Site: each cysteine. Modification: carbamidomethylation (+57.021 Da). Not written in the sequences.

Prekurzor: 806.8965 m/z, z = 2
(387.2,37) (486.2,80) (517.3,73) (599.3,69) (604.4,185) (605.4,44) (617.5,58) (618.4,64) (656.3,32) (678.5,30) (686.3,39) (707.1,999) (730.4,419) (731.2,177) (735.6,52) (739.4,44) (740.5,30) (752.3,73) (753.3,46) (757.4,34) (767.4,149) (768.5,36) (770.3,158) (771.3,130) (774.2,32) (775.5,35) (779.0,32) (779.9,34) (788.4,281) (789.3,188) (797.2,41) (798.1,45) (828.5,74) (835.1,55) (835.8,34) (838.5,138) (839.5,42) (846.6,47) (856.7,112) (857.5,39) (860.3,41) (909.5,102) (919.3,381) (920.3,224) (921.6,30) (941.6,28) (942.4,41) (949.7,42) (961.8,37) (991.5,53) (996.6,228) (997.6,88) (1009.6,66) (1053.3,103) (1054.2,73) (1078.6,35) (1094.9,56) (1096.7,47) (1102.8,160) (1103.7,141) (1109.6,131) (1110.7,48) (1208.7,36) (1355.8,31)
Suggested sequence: EQFVLSAAYSPDGTK, almost certain
Chemical formula: C72H109N17O25; Calculated mass: 1611.7781 Da; Mass error: +0.2 ppm; Bonds covered: 9 of 14; Source protein: Uncharacterized protein (CHLRE_11g468377v5, A0A2K3D855); Residues: 159-173; Species: Chlamydomonas reinhardtii; Neutral mass: 1611.778 Da; Residues the ladder does not order: E1-Q2, P11-K15
Ion assignments: 387.2: b3-H2O; 486.2: b4-H2O; 517.3: y5; 599.3: b5-H2O; 604.4: y6; 605.4: y6 13C; 617.5: b5; 678.5: y13++; 686.3: b6-H2O; 757.4: b7-H2O; 767.4: y7; 768.5: y7 13C; 775.5: b7; 798.1: precursor-H2O++; 828.5: b8-H2O; 838.5: y8; 839.5: y8 13C; 846.6: b8; 909.5: y9; 991.5: b9-H2O; 996.6: y10; 997.6: y10 13C; 1009.6: b9; 1078.6: b10-H2O; 1096.7: b10; 1109.6: y11; 1110.7: y11 13C; 1208.7: y12; 1355.8: y13

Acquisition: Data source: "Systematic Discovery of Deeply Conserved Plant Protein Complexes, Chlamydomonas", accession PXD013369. The sample was obtained from Chlamydomonas reinhardtii. The proteins underwent trypsin digestion. The fragment scans are low resolution (about ±0.5 m/z).